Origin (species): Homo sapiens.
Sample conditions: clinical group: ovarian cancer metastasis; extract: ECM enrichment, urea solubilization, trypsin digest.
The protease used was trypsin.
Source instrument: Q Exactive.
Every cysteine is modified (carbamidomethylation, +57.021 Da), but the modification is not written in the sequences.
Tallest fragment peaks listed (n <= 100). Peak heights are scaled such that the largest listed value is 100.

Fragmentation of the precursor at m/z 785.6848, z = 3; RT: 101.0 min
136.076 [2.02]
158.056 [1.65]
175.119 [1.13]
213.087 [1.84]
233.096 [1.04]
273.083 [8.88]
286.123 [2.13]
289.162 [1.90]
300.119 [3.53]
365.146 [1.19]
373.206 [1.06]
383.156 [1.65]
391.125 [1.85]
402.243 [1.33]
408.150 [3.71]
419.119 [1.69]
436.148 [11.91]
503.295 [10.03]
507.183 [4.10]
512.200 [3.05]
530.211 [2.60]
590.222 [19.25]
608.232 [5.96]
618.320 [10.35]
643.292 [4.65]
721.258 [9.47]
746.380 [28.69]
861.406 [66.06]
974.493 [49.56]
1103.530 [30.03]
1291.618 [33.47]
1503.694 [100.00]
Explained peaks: 175.119 y1 +R | 289.162 y2 +N | 402.243 y3 +I | 503.295 y4 +T | 618.320 y5 +D | 746.380 y6 +Q | 861.406 y7 +D | 974.493 y8 +I | 1103.530 y9 +E | 1291.618 y11 +ST | 1503.694 y13 +PD | 158.056 b1 +[Carbamyl]-N | 273.083 b2 +D | 436.148 b3 +Y | 507.183 b4 +A | 608.232 b5 +T | 419.119 b3-NH3 | 590.222 b5-H2O | 721.258 b6-H2O | 408.150 a3 | 213.087 int(PD) | 233.096 int(TM) | 300.119 int(PDS) | 530.211 int(PDSTE) | 643.292 int(PDSTEI) | 136.076 imm(Y)
Best candidate: [Carbamyl]-NDYATMLPDSTEIDQDTINR
Confidence: 0.90
Next best: n/a
PTMs: carbamylation on the N-terminus
Formula: C96H151N27O40S
Monoisotopic mass: 2354.0332 Da
Share of listed intensity explained: 97%
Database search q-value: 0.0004
Source protein: Collagen alpha-2(VI) chain (COL6A2, P12110)
Position in protein: 214-233
Species: Homo sapiens
Stretches of unproven order: M6-L7, P8-D9, S10-T11